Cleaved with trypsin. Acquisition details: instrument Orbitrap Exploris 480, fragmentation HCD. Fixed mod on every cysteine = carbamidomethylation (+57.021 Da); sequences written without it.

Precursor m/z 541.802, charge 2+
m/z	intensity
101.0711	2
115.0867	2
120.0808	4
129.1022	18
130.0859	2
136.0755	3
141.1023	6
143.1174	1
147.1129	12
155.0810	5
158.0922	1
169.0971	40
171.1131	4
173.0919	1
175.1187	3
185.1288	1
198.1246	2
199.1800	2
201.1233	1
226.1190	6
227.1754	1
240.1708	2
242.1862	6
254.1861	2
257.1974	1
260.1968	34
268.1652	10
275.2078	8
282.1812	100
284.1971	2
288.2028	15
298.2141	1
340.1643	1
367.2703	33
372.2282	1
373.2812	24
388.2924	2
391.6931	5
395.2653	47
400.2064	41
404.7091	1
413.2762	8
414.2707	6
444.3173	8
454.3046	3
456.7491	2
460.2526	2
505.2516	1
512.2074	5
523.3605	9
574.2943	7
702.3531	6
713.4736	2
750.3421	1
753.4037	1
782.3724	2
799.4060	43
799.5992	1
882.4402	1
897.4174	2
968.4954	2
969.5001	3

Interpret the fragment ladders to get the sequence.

Precursor (2+) at m/z 541.802: neutral mass 1081.589 Da.

The y ions, taken from the C-terminus, build up from water plus a proton (19.018):
y1 175.1187: +156.1009 = R
y2 288.2028: +113.0841 = L/I
y4 460.2526: +172.0498 = tentatively D + G, order unknown
y5 574.2943: +114.0417 = N
y6 702.3531: +128.0588 = Q
y7 799.4060: +97.0529 = P
Last y ion to MH+: 283.19 = an unassigned stretch

For the b series, read from the N-terminus and start from a proton (1.007):
b2 171.1131: +170.1058 = tentatively A + V, or G + L/I, order unknown
b3 284.1971: +113.0840 = L/I

Reading, N- to C-terminus: [170.1058 Da]LPQN[172.0498 Da]LR (unresolved stretches are given as masses). Leu and Ile weigh the same, so both are written L.

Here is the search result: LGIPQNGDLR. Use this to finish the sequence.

170.1058 = LG (calculated 170.106)
172.0498 = GD (calculated 172.048)
Peptide mass: 1081.588 Da (calculated).

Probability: 0.99
Peak annotations:
y7 799.41
y7++ 400.21
y2 288.20
int(GIP) 268.17
y5 574.29
y6 702.35
int(PQNGD) 512.21
y7-NH3++ 391.69
b2 171.11
y1 175.12
y8++ 456.75
b3 284.20
imm(Q) 101.07
y7-NH3 782.37
y4 460.25
y1-NH3 158.09
a2 143.12
int(PQN) 340.16